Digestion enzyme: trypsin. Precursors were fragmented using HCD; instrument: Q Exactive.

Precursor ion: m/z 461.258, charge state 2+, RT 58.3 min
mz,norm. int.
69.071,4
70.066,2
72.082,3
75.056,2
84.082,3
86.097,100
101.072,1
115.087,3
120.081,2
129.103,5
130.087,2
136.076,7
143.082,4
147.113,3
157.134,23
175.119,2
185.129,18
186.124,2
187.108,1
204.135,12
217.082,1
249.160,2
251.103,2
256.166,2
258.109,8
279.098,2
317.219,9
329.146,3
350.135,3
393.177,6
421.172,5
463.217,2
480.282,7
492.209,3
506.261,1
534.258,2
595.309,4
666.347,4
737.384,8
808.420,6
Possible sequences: {"IAAADYIGK": "99%"}
Modified residues: none; Formula: C42H68N10O13; Calculated mass: 920.4967 Da; Intensity explained: 89%; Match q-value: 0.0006; Measured neutral mass: 920.501 Da
Fragment matches:
* 84.082 = imm(K-NH3)
* 86.097 = imm(L/I)
* 115.087 = int. AA-CO
* 129.103 = y1-H2O
* 130.087 = y1-NH3
* 136.076 = imm(Y)
* 143.082 = int. AA
* 147.113 = y1
* 157.134 = a2
* 185.129 = b2
* 186.124 = y2-H2O
* 187.108 = y2-NH3
* 204.135 = y2
* 251.103 = int. DY-CO
* 256.166 = b3
* 258.109 = int. AAD
* 279.098 = int. DY
* 317.219 = y3
* 329.146 = int. AAAD
* 350.135 = int. ADY
* 421.172 = int. AADY
* 463.217 = int. ADYI
* 480.282 = y4
* 595.309 = y5
* 666.347 = y6
* 737.384 = y7
* 808.420 = y8